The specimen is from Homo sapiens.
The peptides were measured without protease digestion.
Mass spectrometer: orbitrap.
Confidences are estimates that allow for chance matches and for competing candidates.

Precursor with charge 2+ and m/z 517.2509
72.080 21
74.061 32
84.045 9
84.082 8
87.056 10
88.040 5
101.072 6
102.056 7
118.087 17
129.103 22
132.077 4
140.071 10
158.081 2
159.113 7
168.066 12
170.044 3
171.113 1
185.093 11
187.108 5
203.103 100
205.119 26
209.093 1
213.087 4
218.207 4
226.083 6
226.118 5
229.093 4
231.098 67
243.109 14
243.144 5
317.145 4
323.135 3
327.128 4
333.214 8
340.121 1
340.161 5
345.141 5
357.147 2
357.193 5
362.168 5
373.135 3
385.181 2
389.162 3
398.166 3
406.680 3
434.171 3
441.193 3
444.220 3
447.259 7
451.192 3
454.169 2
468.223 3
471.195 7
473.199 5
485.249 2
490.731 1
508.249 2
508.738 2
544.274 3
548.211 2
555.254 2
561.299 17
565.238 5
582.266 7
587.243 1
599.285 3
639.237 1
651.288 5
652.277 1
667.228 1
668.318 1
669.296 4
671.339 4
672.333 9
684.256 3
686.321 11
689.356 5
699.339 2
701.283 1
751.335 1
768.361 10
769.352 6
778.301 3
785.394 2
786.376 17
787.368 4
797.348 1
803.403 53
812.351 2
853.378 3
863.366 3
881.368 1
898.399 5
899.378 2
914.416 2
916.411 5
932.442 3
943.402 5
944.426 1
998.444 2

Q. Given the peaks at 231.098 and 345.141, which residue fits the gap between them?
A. The gap amounts to 114.043; the matching residue is asparagine (N) at residue mass 114.043.

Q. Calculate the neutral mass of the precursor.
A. Computed: 1032.487 Da. Method: (m/z − 1.00728) × 2.

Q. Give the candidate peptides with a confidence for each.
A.
#1 TENQNNKSV	secure, 99%

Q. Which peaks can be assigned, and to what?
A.
| m/z | ion |
|---|---|
| 72.080 | Imm-V |
| 74.061 | a1 |
| 84.045 | Imm-E-H2O |
| 84.082 | Imm-K-NH3 |
| 87.056 | Imm-N |
| 101.072 | Imm-Q |
| 102.056 | Imm-E |
| 118.087 | y1 |
| 187.108 | y2-H2O |
| 203.103 | a2 |
| 205.119 | y2 |
| 213.087 | b2-H2O |
| 229.093 | NN internal |
| 231.098 | b2 |
| 243.109 | NQ internal |
| 243.144 | NK internal |
| 317.145 | a3 |
| 327.128 | b3-H2O |
| 333.214 | y3 |
| 345.141 | b3 |
| 406.680 | b7-NH3²⁺ |
| 444.220 | NNKS internal |
| 447.259 | y4 |
| 471.195 | NQNN internal |
| 473.199 | b4 |
| 485.249 | QNNK internal |
| 508.249 | prec-H2O²⁺ |
| 508.738 | prec-NH3²⁺ |
| 544.274 | y5-NH3 |
| 561.299 | y5 |
| 587.243 | b5 |
| 671.339 | y6-H2O |
| 672.333 | y6-NH3 |
| 684.256 | b6-NH3 |
| 689.356 | y6 |
| 701.283 | b6 |
| 785.394 | y7-H2O |
| 786.376 | y7-NH3 |
| 803.403 | y7 |
| 812.351 | b7-NH3 |
| 898.399 | b8-H2O |
| 899.378 | b8-NH3 |
| 916.411 | b8 |
| 932.442 | y8 |

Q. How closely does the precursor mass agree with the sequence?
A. Calculation gives m/z 517.2491, hence an error of +3.5 ppm.

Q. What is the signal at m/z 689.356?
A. m/z 689.356 is assigned as y6, that is, the last 6 residues (QNNKSV), charge 1+.

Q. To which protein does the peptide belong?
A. Eukaryotic translation initiation factor 2-alpha kinase 1 (EIF2AK1, Q9BQI3), residues 297 to 305.

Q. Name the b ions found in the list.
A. b2, b3, b4, b5, b6 and b8.